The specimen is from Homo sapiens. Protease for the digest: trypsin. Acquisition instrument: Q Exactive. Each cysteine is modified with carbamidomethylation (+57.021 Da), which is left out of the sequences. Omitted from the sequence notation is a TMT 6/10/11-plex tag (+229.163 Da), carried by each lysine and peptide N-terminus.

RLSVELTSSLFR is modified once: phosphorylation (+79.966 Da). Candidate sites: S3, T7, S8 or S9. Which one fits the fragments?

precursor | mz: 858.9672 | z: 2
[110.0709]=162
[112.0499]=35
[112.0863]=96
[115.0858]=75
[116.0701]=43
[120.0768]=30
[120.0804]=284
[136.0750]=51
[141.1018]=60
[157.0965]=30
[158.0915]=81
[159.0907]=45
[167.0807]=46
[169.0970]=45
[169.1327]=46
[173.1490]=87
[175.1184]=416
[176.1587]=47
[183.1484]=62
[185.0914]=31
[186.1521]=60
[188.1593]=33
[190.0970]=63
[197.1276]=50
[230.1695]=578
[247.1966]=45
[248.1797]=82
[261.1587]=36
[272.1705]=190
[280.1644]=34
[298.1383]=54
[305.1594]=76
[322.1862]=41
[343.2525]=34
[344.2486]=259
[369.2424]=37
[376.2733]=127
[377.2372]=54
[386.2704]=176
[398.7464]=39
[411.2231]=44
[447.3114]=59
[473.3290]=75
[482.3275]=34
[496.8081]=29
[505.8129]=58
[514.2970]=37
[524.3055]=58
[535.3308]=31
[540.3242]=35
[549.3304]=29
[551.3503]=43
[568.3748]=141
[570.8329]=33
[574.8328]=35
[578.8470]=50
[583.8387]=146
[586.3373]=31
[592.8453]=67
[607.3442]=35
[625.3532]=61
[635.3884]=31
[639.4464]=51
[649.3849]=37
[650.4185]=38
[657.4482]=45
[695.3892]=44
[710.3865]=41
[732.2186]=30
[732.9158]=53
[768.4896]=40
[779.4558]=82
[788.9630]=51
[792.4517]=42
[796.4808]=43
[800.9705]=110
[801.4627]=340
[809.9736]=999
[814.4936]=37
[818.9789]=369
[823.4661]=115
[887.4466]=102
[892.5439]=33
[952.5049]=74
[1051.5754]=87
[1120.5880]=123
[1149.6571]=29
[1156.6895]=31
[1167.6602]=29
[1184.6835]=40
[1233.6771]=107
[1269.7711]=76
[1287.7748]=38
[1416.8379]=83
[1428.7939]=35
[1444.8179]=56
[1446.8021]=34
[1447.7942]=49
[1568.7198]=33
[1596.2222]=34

The site turns out to be S3: RLS[+79.9663]VELTSSLFR. ion(s): y7 at 823.4661, y8 at 952.5049 and y9 at 1051.5754 | fits: S3 | does not fit: T7. The ion evidence from y7 at 823.4661, y8 at 952.5049 and y9 at 1051.5754 matches a modified S3 and not a modification on S8. The signal assigned to y7 at 823.4661, y8 at 952.5049 and y9 at 1051.5754 is compatible with S3 and not with S9.

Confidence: 0.99
Marked peaks: 175.1184: y1, 322.1862: y2, 710.3865: y6, 823.4661: y7, 952.5049: y8, 1051.5754: y9, 386.2704: b1, 158.0915: y1-NH3, 305.1594: y2-NH3, 1120.5880: y10-H3PO4, 1233.6771: y11-H3PO4, 482.3275: b2-NH3, 568.3748: b3-H3PO4, 796.4808: b5-H3PO4, 505.8129: b7-H3PO4++, 549.3304: b8-H3PO4++, 1184.6835: b9-H3PO4, 592.8453: b9-H3PO4++, 649.3849: b10-H3PO4++, 809.9736: precursor-H3PO4++, 112.0863: Imm-R-NH3, 120.0804: Imm-F, 230.1695: whole tag